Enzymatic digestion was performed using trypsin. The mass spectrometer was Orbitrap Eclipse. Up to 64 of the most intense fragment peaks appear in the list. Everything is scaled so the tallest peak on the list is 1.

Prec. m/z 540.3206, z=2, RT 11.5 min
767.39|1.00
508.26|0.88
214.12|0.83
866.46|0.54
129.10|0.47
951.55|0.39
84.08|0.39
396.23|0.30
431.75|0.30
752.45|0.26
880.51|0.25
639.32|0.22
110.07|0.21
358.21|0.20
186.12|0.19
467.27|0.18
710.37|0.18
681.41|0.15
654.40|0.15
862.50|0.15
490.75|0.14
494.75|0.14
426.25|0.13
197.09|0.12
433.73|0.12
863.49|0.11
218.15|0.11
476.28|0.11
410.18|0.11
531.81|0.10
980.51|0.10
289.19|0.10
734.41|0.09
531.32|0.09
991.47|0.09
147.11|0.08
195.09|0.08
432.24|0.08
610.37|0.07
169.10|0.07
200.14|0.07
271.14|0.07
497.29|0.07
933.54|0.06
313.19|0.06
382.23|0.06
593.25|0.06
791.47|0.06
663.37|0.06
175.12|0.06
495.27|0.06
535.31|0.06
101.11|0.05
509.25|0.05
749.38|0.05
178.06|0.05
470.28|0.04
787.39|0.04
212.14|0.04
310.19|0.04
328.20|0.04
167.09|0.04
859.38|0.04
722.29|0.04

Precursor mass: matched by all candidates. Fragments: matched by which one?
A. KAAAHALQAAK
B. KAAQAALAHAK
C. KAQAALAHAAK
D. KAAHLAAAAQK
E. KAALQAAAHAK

Choose C, KAQAALAHAAK. b and y ions matched: 13 for A, 15 for B, 21 for C, 7 for D and 13 for E.

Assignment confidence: 0.99
Ion assignments: 147.11 (y1); 218.15 (y2); 289.19 (y3); 426.25 (y4); 497.29 (y5); 610.37 (y6); 681.41 (y7); 752.45 (y8); 880.51 (y9); 951.55 (y10); 476.28 (y10^2); 200.14 (b2); 328.20 (b3); 470.28 (b5); 654.40 (b7); 791.47 (b8); 396.23 (b8^2); 862.50 (b9); 431.75 (b9^2); 933.54 (b10); 467.27 (b10^2); 863.49 (y9-NH3); 432.24 (y9-NH3^2); 310.19 (b3-H2O); 101.11 (a1); 531.32 (p-H2O^2); 531.81 (p-NH3^2); 271.14 (int(AQA)); 84.08 (immonium K-NH3); 110.07 (immonium H)